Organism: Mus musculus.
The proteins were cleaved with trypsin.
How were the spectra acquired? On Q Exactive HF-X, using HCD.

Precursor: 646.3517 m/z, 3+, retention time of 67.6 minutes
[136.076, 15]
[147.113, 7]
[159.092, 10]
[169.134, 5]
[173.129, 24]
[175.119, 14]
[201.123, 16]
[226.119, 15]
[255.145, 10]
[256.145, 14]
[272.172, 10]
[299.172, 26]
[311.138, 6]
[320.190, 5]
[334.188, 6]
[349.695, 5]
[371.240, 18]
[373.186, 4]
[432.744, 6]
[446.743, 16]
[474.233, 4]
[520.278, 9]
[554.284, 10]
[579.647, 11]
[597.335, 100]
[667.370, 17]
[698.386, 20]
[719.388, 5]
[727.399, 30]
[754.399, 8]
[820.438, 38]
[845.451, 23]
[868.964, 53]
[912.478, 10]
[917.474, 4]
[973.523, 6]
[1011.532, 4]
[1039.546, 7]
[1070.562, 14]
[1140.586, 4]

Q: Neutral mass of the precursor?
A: The value is 1936.033 Da, the product of (m/z − 1.00728) and 3.

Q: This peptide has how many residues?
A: 16 residues.

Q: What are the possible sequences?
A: {"LSPWNRIPQFTPEVPR": "secure, 99%"}

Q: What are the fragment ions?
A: 159.092 -> immonium W, 173.129 -> a2, 175.119 -> y1, 201.123 -> b2, 226.119 -> internal PQ, 255.145 -> y2-17, 272.172 -> y2, 299.172 -> y5^2, 349.695 -> y6^2, 371.240 -> y3, 373.186 -> internal PQF, 474.233 -> internal PQFT, 554.284 -> internal PWNR, 579.647 -> y14^3, 597.335 -> y5, 667.370 -> internal PWNRI, 698.386 -> y6, 719.388 -> b12^2, 727.399 -> y12^2, 754.399 -> b6, 820.438 -> y13^2, 845.451 -> y7, 868.964 -> y14^2, 912.478 -> y15^2, 1070.562 -> y9